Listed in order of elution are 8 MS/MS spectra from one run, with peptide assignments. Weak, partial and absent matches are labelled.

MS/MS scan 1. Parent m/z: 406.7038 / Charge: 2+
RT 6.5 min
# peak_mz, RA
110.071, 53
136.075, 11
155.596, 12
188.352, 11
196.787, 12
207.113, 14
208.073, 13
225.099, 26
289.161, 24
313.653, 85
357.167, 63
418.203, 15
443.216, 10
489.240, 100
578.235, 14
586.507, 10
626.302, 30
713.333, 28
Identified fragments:
289.161: y2 +NR
418.203: y3 +E
489.240: y4 +A
626.302: y5 +H
313.653: y5^2
713.333: y6 +S
357.167: y6^2
225.099: internal SH
110.071: imm H
Ranked matches: {"VSHAENR": 0.99}
Modified residues: none
Protein: Phage major capsid protein (CPZ25_007030, A0A4P9C6I5)
Position in protein: 210-216
Order not shown by the fragments: N6-R7

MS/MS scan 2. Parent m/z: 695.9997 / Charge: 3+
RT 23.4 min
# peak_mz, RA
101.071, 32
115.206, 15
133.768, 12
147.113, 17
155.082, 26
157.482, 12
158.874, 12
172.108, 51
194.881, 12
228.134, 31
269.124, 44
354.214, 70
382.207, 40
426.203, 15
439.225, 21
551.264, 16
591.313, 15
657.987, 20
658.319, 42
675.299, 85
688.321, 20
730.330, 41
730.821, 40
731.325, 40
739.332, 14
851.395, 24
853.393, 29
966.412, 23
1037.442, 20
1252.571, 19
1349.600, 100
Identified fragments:
147.113: y1 +K
551.264: y4 +MC[Propionamide]V
688.321: y5 +H
851.395: y6 +Y
426.203: y6^2
966.412: y7 +D
1037.442: y8 +A
1349.600: y11 +PSQ
675.299: y11^2
739.332: y12^2 +Q
657.987: y18^3
269.124: b4
382.207: b5 +L
439.225: b6 +G
730.330: y12-H2O^2
730.821: y12-NH3^2
591.313: b8-H2O
354.214: a5
155.082: internal GP
228.134: internal GLG
101.071: imm Q
658.319: y18^3 13C
731.325: y12-NH3^2 13C
Ranked matches: {"GGPGLGGIQPSQADYHMC[Propionamide]VK": 0.70}

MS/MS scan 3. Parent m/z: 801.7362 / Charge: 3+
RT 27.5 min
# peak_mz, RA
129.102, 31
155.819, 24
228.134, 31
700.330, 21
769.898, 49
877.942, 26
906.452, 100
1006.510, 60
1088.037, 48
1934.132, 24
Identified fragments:
769.898: y12^2
877.942: y14^2 +TD
906.452: y15^2 +G
1006.510: y17^2 +SI
1088.037: y18^2 +Y
228.134: b2 +LN
Ranked matches: {"LNYSIGTDQEIERIHEESLR with an M+1 precursor": 0.90}
Modified residues: none
Protein: Trimethylamine methyltransferase (CPZ25_006305, A0A4P9C6L3)
Position in protein: 3-22
Order not shown by the fragments: L1-N2, S4-I5, T7-D8, Q9-R20

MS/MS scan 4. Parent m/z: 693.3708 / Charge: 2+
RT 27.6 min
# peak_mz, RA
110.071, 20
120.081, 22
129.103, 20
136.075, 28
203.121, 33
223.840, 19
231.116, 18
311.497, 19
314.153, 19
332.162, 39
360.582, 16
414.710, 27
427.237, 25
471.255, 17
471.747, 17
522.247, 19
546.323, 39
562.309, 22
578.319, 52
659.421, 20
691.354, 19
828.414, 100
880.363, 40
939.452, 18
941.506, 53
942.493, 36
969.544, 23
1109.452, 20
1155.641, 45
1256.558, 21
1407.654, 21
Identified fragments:
562.309: y4
691.354: y5 +E
828.414: y6 +H
414.710: y6^2
941.506: y7 +L
471.255: y7^2
1155.641: y9 +TL
578.319: y9^2
231.116: b2 +MV
332.162: b3 +T
314.153: b3-H2O
427.237: b4-H2O
203.121: a2
110.071: imm H
Ranked matches: {"MVTLLHEMQKR": 0.99}
Modified residues: none
Protein: Acetyl-CoA acetyltransferase (CPZ25_015195, A0A4V1GMA6)
Position in protein: 359-369
Order not shown by the fragments: M1-V2, M8-R11

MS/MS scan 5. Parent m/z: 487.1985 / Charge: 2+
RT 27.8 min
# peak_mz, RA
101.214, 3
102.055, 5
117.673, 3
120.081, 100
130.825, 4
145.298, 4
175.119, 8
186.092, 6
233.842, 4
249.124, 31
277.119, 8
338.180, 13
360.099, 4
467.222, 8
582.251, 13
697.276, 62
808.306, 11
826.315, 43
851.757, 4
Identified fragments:
175.119: y1 +R
338.180: y2 +Y
467.222: y3 +E
582.251: y4 +D
697.276: y5 +D
826.315: y6 +E
277.119: b2 +FE
808.306: y6-H2O
249.124: a2
102.055: imm E
120.081: imm F
Ranked matches: {"FEDDEYR": 0.99}
Modified residues: none
Protein: Trimethylamine methyltransferase (CPZ25_013865, A0A4P9C9U6)
Position in protein: 104-110
Order not shown by the fragments: none

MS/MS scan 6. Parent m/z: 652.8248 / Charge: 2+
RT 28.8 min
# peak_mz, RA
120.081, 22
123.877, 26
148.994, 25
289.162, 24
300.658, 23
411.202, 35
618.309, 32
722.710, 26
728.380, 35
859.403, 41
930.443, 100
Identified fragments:
289.162: y3 +GGR
300.658: y6^2 +T[Dehydrated]LD
859.403: y8 +MQ
930.443: y9 +A
120.081: imm F
Ranked matches: {"GFGIAMQT[Dehydrated]LDGGR": 0.25, "GFGIAMQTLD[Dehydrated]GGR": 0.10}
The site of the modification is ambiguous.

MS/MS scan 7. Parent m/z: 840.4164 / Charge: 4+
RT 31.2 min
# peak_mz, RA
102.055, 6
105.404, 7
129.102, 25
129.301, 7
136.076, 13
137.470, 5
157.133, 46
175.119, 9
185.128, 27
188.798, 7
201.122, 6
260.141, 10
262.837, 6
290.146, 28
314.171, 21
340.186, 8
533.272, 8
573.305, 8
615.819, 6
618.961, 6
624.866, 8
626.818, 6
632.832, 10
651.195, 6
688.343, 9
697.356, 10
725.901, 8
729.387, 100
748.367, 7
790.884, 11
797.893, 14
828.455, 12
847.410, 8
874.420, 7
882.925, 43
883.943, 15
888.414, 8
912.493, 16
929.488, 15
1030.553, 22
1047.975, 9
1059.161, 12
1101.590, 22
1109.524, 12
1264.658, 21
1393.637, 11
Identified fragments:
175.119: y1 +R
290.146: y2 +D
533.272: y4 +KD
729.387: y6 +PV
828.455: y7 +V
1030.553: y9 +TT
1101.590: y10 +A
1264.658: y11 +Y
632.832: y11^2
697.356: y12^2 +E
847.410: y14^2 +NW
882.925: y15^2 +A
1109.524: y19^2
185.128: b2 +AL
314.171: b3 +E
573.305: b5 +MK
912.493: b8 +PLE
748.367: b13^2
797.893: b14^2 +V
1047.975: b18^2
688.343: y12-H2O^2
874.420: y15-NH3^2
626.818: b11-H2O^2
157.133: a2
201.122: internal TV
260.141: internal MK
340.186: internal PLE
102.055: imm E
136.076: imm Y
Ranked matches: {"ALEMKPLETQEN[Ammonia-loss]QVANWEYATTVPVKDDR": 0.30, "ALEMKPLETQENQ[Ammonia-loss]VANWEYATTVPVKDDR": 0.05}
The site of the modification is ambiguous.

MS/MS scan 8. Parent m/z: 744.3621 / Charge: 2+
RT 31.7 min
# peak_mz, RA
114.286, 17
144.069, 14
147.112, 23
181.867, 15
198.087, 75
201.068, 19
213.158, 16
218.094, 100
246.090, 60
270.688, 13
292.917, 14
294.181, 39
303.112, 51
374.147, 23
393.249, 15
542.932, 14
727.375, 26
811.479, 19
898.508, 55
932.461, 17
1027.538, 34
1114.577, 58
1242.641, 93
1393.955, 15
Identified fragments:
147.112: y1 +K
294.181: y2 +F
393.249: y3 +V
811.479: y7
898.508: y8 +S
1027.538: y9 +E
1114.577: y10 +S
1242.641: y12 +GA
246.090: b2 +AC[Propionamide]
303.112: b3 +G
374.147: b4 +A
218.094: a2
213.158: internal LV
Ranked matches: {"AC[Propionamide]GASESFSALVFK": 0.75}

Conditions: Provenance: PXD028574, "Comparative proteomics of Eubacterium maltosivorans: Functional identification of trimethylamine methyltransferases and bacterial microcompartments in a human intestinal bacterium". Species sampled: Eubacterium maltosivorans. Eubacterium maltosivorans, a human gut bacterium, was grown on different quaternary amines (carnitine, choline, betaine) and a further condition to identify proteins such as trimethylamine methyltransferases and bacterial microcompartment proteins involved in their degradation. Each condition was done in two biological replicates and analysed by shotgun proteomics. Cell pellets were sonicated, reduced (DTT), denatured (urea), alkylated (acrylamide), cleaned up by PAC on speedbeads, trypsin-digested overnight; peptides analysed by nanoLC-MS/MS on an Orbitrap Exploris 480. The sample: material: cells; medium: basal medium with 2.5 g/L peptone and 2.5 g/L yeast extract; treatment: betaine; dose: 20 mM; time: late exponential phase. Proteins were proteolysed with trypsin. Instrument: Orbitrap Exploris 480, HCD.